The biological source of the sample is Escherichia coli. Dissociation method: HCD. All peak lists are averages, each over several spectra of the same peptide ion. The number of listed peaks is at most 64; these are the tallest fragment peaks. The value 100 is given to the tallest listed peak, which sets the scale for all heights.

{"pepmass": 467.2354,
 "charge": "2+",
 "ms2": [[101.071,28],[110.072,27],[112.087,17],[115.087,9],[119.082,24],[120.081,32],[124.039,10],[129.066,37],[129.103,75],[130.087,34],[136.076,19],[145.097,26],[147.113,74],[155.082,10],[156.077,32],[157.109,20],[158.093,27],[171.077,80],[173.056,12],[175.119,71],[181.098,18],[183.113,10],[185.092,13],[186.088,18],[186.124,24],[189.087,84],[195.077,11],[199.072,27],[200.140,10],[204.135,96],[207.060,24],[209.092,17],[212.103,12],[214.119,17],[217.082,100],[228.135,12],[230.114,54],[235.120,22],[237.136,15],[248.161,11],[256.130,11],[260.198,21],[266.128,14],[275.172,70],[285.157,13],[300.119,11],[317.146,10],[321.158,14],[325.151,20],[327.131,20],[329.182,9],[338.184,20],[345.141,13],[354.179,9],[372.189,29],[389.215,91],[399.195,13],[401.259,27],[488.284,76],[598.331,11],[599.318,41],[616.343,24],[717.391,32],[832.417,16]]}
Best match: TDTQVNAGK - 99%
Mods: none
Stretches of unproven order: none
Fragment ions: 147.113: y1 +K | 204.135: y2 +G | 275.172: y3 +A | 389.215: y4 +N | 488.284: y5 +V | 616.343: y6 +Q | 717.391: y7 +T | 832.417: y8 +D | 217.082: b2 +TD | 129.103: y1-H2O | 130.087: y1-NH3 | 186.124: y2-H2O | 372.189: y4-NH3 | 599.318: y6-NH3 | 199.072: b2-H2O | 300.119: b3-H2O | 189.087: a2 | 129.066: int AG | 158.093: int NA-CO | 186.088: int NA | 200.140: int QV-CO | 212.103: int TQ-H2O | 214.119: int VN | 228.135: int QV | 230.114: int TQ | 285.157: int VNA | 327.131: int DTQ-H2O | 329.182: int TQV | 345.141: int DTQ | 101.071: imm Q